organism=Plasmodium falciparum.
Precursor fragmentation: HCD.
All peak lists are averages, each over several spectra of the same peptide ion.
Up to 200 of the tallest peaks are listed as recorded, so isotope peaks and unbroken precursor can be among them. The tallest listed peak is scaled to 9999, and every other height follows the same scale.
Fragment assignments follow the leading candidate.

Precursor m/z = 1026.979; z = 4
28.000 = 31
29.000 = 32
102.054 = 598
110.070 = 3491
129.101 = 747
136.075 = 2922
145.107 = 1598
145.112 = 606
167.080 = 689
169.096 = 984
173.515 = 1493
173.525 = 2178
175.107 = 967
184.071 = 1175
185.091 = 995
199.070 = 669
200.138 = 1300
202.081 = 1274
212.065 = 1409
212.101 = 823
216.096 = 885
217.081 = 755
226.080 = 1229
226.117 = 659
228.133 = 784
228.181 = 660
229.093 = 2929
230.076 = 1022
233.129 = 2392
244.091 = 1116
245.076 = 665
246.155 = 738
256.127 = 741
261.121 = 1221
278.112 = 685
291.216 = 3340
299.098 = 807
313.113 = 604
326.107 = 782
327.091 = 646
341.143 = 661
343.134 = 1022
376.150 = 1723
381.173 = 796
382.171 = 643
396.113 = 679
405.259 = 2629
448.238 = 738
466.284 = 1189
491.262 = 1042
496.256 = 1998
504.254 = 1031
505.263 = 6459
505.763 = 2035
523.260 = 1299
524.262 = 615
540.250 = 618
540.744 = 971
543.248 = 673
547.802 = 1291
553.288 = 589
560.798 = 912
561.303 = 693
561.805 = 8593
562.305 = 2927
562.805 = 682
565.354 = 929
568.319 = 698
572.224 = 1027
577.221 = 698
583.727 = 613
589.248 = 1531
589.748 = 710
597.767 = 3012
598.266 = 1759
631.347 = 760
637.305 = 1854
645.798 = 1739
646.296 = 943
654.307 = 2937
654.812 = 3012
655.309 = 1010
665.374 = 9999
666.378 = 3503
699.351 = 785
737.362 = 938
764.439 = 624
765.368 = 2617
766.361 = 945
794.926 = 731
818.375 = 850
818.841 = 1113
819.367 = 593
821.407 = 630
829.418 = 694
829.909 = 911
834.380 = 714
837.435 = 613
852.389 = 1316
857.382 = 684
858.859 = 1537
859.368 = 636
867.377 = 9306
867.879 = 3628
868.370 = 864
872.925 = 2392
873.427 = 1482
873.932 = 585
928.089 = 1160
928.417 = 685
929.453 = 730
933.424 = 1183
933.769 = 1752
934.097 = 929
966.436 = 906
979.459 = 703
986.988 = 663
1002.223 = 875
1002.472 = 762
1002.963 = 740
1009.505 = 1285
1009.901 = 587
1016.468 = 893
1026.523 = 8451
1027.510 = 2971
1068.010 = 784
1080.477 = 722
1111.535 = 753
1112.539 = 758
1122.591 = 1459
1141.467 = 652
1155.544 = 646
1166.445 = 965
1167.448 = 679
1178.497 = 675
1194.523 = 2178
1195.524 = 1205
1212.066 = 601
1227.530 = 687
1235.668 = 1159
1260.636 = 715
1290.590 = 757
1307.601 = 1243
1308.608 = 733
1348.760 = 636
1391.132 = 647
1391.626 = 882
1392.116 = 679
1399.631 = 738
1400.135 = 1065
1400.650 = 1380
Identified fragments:
y1: 291.216
y2: 405.259
y3: 568.319
y4: 665.374
y5: 764.439
y10: 1260.636
y11^2: 699.351
y13^2: 829.418
y14^2: 872.925
y15^2: 929.453
y17^2: 1068.010
y18^2: 1111.535
y20^2: 1212.066
y23^2: 1399.631
y23^3: 933.424
b1: 246.155
b3: 523.260
b4: 637.305
b5: 765.368
b6: 852.389
b7: 966.436
b8: 1080.477
b9: 1194.523
b10: 1307.601
y23-NH3^2: 1391.132
b6-H2O: 834.380
b10-NH3: 1290.590
a5: 737.362
internal NNN: 343.134
internal PYD: 376.150
internal PYDNS: 577.221
imm(H): 110.070
imm(Y): 136.075
whole tag: 145.107
b3+i: 524.262
y4+i: 666.378
b5+i: 766.361
y13^2+i: 829.909
y14^2+i: 873.427
y14^2+2i: 873.932
y23^3+i: 933.769
y23^3+2i: 934.097
b9+i: 1195.524
b10+i: 1308.608
y23-NH3^2+i: 1391.626
y23-NH3^2+2i: 1392.116
y23^2+i: 1400.135
y23^2+2i: 1400.650
Proposed sequence: (itraq4)-TYNNQSNNNLPYDNSSYNISPYHGPNNNVPYNK(itraq4) [0.99]
PTMs: an iTRAQ 4-plex tag on the N-terminus and an iTRAQ 4-plex tag on K33; Elemental formula: C173[13C]6H258N50[15N]2O60; Calculated monoisotopic mass: 4103.8878 Da; Intensity explained: 34%; Cleavages seen: 22 of 32; Order not shown by the fragments: Y2-N3, P11-D13, N14-S15, Y17-N18, P21-Y22, G24-N28